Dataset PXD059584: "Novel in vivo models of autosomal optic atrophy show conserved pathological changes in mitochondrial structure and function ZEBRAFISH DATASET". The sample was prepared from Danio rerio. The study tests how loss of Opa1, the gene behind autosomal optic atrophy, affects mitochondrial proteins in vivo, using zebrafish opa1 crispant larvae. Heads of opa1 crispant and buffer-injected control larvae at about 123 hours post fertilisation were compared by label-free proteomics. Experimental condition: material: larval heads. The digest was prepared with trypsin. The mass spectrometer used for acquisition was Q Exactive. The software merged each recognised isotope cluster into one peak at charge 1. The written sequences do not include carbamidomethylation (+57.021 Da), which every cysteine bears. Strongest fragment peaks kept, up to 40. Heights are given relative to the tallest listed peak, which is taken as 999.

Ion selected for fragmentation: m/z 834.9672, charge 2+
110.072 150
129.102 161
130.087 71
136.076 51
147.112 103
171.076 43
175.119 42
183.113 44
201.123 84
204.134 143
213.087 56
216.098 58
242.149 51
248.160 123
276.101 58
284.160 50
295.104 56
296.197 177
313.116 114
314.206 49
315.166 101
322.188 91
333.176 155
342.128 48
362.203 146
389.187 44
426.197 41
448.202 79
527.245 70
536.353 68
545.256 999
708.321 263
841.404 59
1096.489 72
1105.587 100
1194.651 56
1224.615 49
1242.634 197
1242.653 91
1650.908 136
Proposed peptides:
#1 VTLLHSQNTSLINTK - 99%
Molecular formula: C72H125N21O24
Error: -0.5 ppm
Backbone bonds with an ion: 8 of 14
From protein: Myosin heavy chain, fast skeletal muscle (myhb, F1QVX3)
Protein's organism: Danio rerio
Measured neutral mass: 1667.920 Da
Fragment assignments: imm. H 110.072; y1-H2O+ 129.102; y1-NH3+ 130.087; y1+ 147.112; b2-H2O+ 183.113; b2+ 201.123; y2+ 248.160; b3-H2O+ 296.197; b3+ 314.206; y3+ 362.203; y10+ 1105.587; b11+ 1194.651; y11-H2O+ 1224.615; y11+ 1242.653